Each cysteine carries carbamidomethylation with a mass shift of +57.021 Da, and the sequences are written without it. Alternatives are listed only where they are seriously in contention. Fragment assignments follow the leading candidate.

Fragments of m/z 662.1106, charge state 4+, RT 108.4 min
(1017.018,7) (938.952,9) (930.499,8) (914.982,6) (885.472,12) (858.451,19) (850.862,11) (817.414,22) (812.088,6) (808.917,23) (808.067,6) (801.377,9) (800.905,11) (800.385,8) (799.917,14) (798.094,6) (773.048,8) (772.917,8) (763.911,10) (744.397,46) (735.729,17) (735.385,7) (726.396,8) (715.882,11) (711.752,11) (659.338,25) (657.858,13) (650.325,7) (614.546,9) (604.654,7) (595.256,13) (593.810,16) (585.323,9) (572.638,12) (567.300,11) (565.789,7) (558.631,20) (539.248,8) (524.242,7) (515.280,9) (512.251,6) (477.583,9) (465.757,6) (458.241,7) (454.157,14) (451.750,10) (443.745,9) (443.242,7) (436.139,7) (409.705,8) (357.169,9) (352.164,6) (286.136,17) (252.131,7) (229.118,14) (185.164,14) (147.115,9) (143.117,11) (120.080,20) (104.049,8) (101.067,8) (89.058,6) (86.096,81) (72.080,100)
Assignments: y1 +K at 147.115 | y8 at 885.472 | y8++ at 443.242 | y12++ at 659.338 | y13++ +L at 715.882 | y14++ +G at 744.397 | y15++ +E at 808.917 | y16++ +V at 858.451 | y16+++ at 572.638 | y17++ +I at 914.982 | b7 at 817.414 | b8 +I at 930.499 | b8++ at 465.757 | b9++ +V at 515.280 | y11-NH3++ at 585.323 | y14-H2O++ at 735.385 | y15-H2O++ at 799.917 | b7-NH3 at 800.385 | precursor-NH3++++ at 657.858 | internal-VE at 229.118 | imm V at 72.080 | imm L/I at 86.096 | imm F at 120.080
Suggested sequence: (+43.01)-VINDKFGIVEGLMTTVHSITATQK
Reliability: long shot, 20%
Other candidates: VINDK(+43.01)FGIVEGLMTTVHSITATQK (long shot, 15%)
Too few site-determining ions to place the modification firmly.
Neutral mass: 2644.413 Da

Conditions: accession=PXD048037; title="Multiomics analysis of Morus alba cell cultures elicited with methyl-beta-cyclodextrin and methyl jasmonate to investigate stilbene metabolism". Taxonomy: Morus alba. Proteins were cut into peptides with trypsin. Instrument: 6550 iFunnel Q-TOF LC/MS (fragmentation by CID).